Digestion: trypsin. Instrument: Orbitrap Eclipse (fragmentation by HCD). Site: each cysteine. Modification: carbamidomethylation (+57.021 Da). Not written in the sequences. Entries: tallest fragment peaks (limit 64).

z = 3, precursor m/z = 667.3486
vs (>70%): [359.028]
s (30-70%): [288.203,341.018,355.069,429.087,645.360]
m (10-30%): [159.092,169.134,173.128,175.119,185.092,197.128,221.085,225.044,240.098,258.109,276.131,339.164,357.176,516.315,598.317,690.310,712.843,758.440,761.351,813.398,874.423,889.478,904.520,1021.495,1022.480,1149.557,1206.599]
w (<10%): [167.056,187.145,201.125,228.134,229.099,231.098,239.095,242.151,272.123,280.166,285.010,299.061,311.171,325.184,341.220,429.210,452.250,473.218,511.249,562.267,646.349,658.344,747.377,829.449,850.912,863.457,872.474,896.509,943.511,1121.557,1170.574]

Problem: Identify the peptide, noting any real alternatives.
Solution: EQVLQPVSTEMLELDIR 99%

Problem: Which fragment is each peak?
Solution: 175.119 -> y1, 240.098 -> b2-H2O, 258.109 -> b2, 288.203 -> y2, 325.184 -> internal QPV, 339.164 -> b3-H2O, 341.220 -> internal QVL, 357.176 -> b3, 452.250 -> b4-H2O, 516.315 -> y4, 598.317 -> b5, 645.360 -> y5, 758.440 -> y6, 863.457 -> b8-H2O, 889.478 -> y7, 1206.599 -> y10

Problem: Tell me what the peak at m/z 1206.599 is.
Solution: What appears at m/z 1206.599 is y10, namely the last 10 residues (STEMLELDIR), charge 1+.